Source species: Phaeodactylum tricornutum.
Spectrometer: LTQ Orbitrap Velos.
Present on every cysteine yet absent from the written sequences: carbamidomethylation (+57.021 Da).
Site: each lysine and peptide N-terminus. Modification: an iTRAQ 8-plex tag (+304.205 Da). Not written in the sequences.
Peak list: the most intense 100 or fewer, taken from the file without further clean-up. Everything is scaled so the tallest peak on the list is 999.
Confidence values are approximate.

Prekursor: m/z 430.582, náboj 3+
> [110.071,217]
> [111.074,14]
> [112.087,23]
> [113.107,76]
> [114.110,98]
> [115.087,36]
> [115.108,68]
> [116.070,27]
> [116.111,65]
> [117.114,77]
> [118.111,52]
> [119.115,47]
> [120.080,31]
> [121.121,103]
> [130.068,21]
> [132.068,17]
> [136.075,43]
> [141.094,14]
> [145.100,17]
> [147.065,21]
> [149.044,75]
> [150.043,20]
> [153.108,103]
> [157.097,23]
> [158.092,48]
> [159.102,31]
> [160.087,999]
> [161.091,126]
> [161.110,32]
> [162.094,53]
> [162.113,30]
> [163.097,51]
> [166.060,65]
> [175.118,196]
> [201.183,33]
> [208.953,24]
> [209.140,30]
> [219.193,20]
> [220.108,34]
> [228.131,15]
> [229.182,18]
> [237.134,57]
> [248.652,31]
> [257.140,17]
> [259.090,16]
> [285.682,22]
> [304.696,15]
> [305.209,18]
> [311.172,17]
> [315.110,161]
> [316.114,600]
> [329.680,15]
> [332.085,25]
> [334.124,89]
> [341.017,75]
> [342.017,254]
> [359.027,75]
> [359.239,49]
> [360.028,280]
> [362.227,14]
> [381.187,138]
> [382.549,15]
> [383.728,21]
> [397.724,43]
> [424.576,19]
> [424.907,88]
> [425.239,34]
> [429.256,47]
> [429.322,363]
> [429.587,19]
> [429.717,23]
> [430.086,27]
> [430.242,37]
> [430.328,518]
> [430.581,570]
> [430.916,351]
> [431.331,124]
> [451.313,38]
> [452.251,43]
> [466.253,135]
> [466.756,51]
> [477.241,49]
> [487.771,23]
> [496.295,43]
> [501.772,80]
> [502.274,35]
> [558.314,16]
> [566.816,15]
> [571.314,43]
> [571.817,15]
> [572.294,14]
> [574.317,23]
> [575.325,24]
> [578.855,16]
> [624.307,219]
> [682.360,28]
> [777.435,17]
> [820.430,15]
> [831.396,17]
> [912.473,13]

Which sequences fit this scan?
FRGEHALR
Assignment confidence: 0.99
Other candidates: -

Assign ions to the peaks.
110.071 is immonium H, 111.074 is immonium H M+1, 112.087 is immonium R-NH3, 113.107 is tag reporter, 114.110 is tag reporter, 115.108 is tag reporter, 116.111 is tag reporter, 117.114 is tag reporter, 118.111 is tag reporter, 119.115 is tag reporter, 121.121 is tag reporter, 158.092 is y1-NH3, 175.118 is y1, 248.652 is y4^2, 304.696 is b2^2, 305.209 is tag ion, 359.239 is y3, 397.724 is b4^2, 424.576 is precursor-H2O^3, 424.907 is precursor-NH3^3, 425.239 is precursor-NH3^3 M+1, 430.581 is precursor^3, 430.916 is precursor^3 M+1, 466.253 is b5^2, 466.756 is b5^2 M+1, 496.295 is y4, 501.772 is b6^2, 502.274 is b6^2 M+1, 558.314 is b7^2, 682.360 is y6

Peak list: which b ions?
b2, b4, b5, b6 and b7.